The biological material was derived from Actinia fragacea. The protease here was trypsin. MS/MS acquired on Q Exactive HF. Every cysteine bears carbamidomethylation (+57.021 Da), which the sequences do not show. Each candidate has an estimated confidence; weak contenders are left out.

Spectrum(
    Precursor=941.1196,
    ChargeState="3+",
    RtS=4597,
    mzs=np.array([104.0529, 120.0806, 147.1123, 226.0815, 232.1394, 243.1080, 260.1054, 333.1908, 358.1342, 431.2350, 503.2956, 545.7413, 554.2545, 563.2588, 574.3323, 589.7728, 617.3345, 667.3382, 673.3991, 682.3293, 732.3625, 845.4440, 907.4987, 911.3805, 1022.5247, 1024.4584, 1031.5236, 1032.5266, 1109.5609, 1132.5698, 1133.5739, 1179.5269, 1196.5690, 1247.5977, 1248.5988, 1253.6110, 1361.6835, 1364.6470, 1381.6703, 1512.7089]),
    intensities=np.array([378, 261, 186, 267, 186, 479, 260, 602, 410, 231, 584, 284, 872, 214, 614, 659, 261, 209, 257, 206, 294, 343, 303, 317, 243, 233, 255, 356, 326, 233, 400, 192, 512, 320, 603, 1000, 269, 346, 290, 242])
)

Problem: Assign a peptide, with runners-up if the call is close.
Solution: NQDPLNDNITALMQGSSDSFVAGLWK
Posterior probability: 0.99

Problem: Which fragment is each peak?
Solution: 147.1123 [y1], 333.1908 [y2], 503.2956 [y4], 574.3323 [y5], 673.3991 [y6], 907.4987 [y8], 1022.5247 [y9], 1109.5609 [y10], 1253.6110 [y12], 1381.6703 [y13], 1512.7089 [y14], 243.1080 [b2], 358.1342 [b3], 911.3805 [b8], 1024.4584 [b9], 1364.6470 [y13-17], 682.3293 [y13-18^2+], 226.0815 [b2-17], 1179.5269 [b11-17], 260.1054 [internal-MQ], 554.2545 [internal-PLNDN], 667.3382 [internal-PLNDNI], 104.0529 [immonium M], 120.0806 [immonium F]

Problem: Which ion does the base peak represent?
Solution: mz=1253.6110; ion=y12; description=the last 12 residues (GSSDSFVAGLWK), charge 1+

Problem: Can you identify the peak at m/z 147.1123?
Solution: What appears at m/z 147.1123 is y1, namely the last residue (K), charge 1+.

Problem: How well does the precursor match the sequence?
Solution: The computed m/z is 941.1202; the error is therefore -0.7 ppm.